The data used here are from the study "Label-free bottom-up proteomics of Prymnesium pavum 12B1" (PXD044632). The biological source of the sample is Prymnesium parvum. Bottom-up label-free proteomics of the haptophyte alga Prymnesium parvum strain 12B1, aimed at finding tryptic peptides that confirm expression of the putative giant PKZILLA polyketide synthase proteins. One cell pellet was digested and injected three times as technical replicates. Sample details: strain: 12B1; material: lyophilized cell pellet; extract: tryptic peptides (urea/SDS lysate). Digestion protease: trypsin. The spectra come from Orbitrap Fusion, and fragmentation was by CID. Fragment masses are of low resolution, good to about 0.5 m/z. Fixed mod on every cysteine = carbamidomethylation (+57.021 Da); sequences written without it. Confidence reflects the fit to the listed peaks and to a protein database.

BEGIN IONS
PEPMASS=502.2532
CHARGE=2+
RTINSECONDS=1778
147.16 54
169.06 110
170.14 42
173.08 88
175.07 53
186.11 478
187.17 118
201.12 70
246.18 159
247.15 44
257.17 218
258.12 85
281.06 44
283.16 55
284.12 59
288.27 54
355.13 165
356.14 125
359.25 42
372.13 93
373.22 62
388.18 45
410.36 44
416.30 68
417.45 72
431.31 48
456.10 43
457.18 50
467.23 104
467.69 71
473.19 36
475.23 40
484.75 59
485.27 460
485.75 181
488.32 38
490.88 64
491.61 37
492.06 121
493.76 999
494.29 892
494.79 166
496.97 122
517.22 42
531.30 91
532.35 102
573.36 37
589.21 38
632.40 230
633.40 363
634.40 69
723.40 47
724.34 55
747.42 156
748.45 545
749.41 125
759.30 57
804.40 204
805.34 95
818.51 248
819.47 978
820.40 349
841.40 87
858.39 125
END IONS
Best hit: ANADTDGLVK (high, 99%)
Modified residues: none
Calculated monoisotopic mass: 1002.4982 Da
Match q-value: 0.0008
Source protein: Dihydrolipoyl dehydrogenase (AB1Y20_007235, A0AB34ITY1)
Taxon: Prymnesium parvum
Neutral mass: 1002.492 Da
Identified fragments: 147.16 is y1, 246.18 is y2, 359.25 is y3, 416.30 is y4, 531.30 is y5, 632.40 is y6, 747.42 is y7, 818.51 is y8, 467.23 is y9^2, 186.11 is b2, 257.17 is b3, 372.13 is b4, 473.19 is b5, 169.06 is b2-NH3, 355.13 is b4-NH3, 456.10 is b5-NH3